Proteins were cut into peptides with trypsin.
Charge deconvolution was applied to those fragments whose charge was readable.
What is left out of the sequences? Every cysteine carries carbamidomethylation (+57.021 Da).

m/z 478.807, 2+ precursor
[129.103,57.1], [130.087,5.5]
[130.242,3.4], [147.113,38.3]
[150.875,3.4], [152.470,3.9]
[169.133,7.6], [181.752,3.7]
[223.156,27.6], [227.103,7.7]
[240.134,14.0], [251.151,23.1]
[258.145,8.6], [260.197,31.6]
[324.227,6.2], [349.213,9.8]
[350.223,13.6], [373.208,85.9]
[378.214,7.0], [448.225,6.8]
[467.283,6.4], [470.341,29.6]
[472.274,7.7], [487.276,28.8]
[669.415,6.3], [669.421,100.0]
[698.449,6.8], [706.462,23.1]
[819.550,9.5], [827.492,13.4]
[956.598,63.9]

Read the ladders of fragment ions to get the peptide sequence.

Taking the precursor at m/z 478.807 with its charge of 2+, we get a neutral mass of 955.599 Da.

y ladder, read from the C-terminal end, beginning with water plus a proton (19.018):
y1 147.113: +128.095 = K
y2 260.197: +113.084 = L/I
y4 470.341: +210.144 = perhaps L/I + P (order unknown)
y6 706.462: +236.121 = perhaps H + V (order unknown)
y7 819.550: +113.088 = L/I
MH+ - last y ion: 137.06 = H

b series, N-terminal residue first, counted from a proton (1.007):
b2 251.151: +250.144 = perhaps H + L/I (order unknown)
b3 350.223: +99.072 = V
b4 487.276: +137.053 = H

Partial sequence: HLVH(210.144 Da)LK. Leu and Ile weigh the same, so both are written L.

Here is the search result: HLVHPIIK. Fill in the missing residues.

210.144 = PI (calculated 210.137)
The peptide's calculated mass is 955.597 Da.

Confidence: 99%
Fragment annotation: [(129.10, "y1-H2O"), (130.09, "y1-NH3"), (147.11, "y1"), (223.16, "a2"), (251.15, "b2"), (260.20, "y2"), (324.23, "PII internal"), (349.21, "b6(2+)"), (350.22, "b3"), (470.34, "y4"), (487.28, "b4"), (706.46, "y6"), (819.55, "y7")]